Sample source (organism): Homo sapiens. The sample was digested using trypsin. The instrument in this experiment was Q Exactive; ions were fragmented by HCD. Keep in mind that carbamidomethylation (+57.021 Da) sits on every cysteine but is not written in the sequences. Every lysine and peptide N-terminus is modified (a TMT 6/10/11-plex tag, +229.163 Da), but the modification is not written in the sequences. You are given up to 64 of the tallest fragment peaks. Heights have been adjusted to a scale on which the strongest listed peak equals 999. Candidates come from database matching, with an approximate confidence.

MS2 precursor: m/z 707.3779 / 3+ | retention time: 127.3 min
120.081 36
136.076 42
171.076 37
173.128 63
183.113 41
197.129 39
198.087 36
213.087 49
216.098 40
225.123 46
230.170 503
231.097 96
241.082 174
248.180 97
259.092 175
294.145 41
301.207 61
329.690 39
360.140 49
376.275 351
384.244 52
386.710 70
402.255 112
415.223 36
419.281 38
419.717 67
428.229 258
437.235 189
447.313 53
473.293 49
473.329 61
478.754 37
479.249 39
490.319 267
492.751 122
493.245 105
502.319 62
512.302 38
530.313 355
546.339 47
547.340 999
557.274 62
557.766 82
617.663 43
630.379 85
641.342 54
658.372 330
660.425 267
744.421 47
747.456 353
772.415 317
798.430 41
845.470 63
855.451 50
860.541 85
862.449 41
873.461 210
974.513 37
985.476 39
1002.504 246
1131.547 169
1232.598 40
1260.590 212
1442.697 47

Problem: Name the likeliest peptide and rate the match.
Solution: ATQQNTEEELSLGNK (prob. 99%)

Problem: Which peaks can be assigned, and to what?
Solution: 198.087 internal NT-H2O, 213.087 internal TE-H2O, 216.098 internal NT, 230.170 whole tag, 231.097 internal TE, 241.082 internal EE-H2O, 259.092 internal EE, 301.207 b1, 360.140 internal TEE, 376.275 y1, 384.244 b2-H2O, 402.255 b2, 473.293 y2-NH3, 490.319 y2, 502.319 a3, 512.302 b3-H2O, 530.313 b3, 547.340 y3, 630.379 a4, 641.342 b4-NH3, 658.372 b4, 660.425 y4, 744.421 a5, 747.456 y5, 772.415 b5, 845.470 a6, 855.451 b6-H2O, 860.541 y6, 873.461 b6, 974.513 a7, 985.476 b7-NH3, 1002.504 b7, 1131.547 b8, 1232.598 a9, 1260.590 b9, 1442.697 b11-H2O

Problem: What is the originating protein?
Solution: Pleckstrin homology domain-containing family S member 1 (PLEKHS1, Q5SXH7), residues 133 to 147.

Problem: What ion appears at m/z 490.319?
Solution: The peak at m/z 490.319 is assigned to y2, which represents the last 2 residues (NK), charge 1+.